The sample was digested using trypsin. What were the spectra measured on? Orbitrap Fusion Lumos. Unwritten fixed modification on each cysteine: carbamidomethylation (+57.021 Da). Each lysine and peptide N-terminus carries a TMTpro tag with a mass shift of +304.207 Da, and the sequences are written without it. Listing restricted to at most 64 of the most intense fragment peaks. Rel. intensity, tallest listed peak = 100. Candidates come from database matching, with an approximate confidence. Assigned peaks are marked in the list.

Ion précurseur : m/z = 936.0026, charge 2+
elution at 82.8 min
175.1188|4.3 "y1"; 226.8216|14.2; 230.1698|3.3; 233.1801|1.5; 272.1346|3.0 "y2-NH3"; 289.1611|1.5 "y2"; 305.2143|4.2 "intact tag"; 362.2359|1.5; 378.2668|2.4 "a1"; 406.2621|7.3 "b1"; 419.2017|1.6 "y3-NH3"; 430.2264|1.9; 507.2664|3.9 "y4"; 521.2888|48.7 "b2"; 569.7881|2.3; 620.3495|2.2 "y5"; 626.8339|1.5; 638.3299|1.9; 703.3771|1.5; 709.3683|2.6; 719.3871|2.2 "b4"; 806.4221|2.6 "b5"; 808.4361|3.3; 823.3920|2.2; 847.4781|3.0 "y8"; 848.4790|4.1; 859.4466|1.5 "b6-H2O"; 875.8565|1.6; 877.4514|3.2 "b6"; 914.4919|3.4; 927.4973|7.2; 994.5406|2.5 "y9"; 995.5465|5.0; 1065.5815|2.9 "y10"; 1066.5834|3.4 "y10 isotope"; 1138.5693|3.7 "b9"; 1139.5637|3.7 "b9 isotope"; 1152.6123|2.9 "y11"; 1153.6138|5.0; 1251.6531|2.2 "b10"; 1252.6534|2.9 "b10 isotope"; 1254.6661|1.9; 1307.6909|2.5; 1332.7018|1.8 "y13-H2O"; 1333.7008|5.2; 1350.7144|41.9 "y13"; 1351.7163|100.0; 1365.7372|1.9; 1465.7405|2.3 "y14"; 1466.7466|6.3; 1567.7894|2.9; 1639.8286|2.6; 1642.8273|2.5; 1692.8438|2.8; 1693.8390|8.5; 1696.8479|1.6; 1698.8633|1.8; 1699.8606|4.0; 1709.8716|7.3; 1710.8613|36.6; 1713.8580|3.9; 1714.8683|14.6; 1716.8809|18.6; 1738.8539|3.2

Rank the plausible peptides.
TDPTSAFGGIIAFNR [near certain]

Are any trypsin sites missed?
No missed sites.

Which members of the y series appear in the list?
y1, y2, y4, y5, y8, y9, y10, y11, y13 and y14.